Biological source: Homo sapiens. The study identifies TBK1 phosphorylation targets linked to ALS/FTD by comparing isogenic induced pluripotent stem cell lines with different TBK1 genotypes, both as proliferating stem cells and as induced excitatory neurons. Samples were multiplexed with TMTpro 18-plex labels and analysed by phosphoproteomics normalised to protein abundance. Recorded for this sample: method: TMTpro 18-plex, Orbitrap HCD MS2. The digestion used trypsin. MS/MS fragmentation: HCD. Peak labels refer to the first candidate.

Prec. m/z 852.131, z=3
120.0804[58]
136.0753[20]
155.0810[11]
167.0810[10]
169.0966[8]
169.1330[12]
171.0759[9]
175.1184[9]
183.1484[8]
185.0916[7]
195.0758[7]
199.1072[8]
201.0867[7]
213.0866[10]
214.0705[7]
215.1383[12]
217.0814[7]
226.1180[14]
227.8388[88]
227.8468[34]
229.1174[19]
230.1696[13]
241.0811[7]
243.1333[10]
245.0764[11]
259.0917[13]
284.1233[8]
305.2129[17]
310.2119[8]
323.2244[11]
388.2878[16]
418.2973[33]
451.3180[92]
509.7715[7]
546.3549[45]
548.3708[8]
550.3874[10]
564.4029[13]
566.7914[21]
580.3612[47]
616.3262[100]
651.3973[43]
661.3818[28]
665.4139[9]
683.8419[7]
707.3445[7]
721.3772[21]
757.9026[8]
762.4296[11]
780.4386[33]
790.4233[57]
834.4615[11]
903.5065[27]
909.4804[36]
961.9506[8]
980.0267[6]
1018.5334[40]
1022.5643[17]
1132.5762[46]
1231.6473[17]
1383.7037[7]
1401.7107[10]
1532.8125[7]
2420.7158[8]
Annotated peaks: internal-EA (201.0867) | internal-TL (215.1383) | internal-N(+0.98)E-CO (217.0814) | internal-LD (229.1174) | internal-EE-H2O (241.0811) | internal-EL (243.1333) | internal-N(+0.98)E (245.0764) | internal-EE (259.0917) | intact tag (305.2129) | b1 (418.2973) | y1 (451.3180) | b2 (546.3549) | y2 (580.3612) | y3 (651.3973) | b3 (661.3818) | y4-H2O (762.4296) | y4 (780.4386) | b4 (790.4233) | b5 (903.5065) | y5 (909.4804) | b6 (1018.5334) | y6 (1022.5643) | b7 (1132.5762) | b8 (1231.6473) | b10-H2O (1401.7107) | b11 (1532.8125)
Putative peptide: (+304.21)-LQN(+0.98)ELDNVSTLLEEAEK(+304.21) 99%
Intensity explained: 52% | Taxon: Homo sapiens | Precursor neutral mass: 2553.371 Da